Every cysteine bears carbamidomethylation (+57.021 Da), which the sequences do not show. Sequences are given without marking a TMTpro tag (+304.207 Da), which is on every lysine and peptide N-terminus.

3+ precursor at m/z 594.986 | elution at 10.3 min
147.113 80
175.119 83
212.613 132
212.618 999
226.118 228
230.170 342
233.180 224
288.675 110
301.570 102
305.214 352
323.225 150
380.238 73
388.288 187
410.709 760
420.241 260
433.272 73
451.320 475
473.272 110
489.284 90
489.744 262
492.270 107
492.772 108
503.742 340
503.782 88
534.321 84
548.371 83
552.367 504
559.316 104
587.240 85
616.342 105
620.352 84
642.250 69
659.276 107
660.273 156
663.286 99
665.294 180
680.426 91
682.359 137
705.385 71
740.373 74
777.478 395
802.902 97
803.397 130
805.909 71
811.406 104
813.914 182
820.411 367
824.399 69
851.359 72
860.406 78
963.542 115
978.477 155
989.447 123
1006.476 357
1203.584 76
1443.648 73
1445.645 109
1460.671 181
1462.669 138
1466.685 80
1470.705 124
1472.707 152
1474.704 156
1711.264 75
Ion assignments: y1 +K = 451.320, y2 +T = 552.367, y3 +Q = 680.426, y4 +P = 777.478, y6 +GE = 963.542, y9^2 +RED = 682.359, b1 +D = 420.241, b2^2 +R = 288.675, b3 +E = 705.385, b4 +D = 820.411, b4^2 = 410.709, b6 +GE = 1006.476, b6^2 = 503.742, y4-18^2 = 380.238, y6-18^2 = 473.272, b2-17 = 559.316, b5-17 = 860.406, b6-17 = 989.447, a6 = 978.477, internal PQ = 226.118, cleaved tag = 305.214
Peptide candidates:
* DREDGEPQTK (prob. 99%)
Theoretical neutral mass: 1781.9405 Da
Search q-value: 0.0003
Species: Rattus norvegicus

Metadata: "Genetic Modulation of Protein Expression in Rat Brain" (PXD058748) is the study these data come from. This sample is of Rattus norvegicus origin. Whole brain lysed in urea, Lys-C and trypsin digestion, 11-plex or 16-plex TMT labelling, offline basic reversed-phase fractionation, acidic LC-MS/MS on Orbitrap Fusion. Sample conditions: material: whole brain. The peptides result from digestion with trypsin. Spectra were acquired by HCD fragmentation; the instrument was Orbitrap Fusion.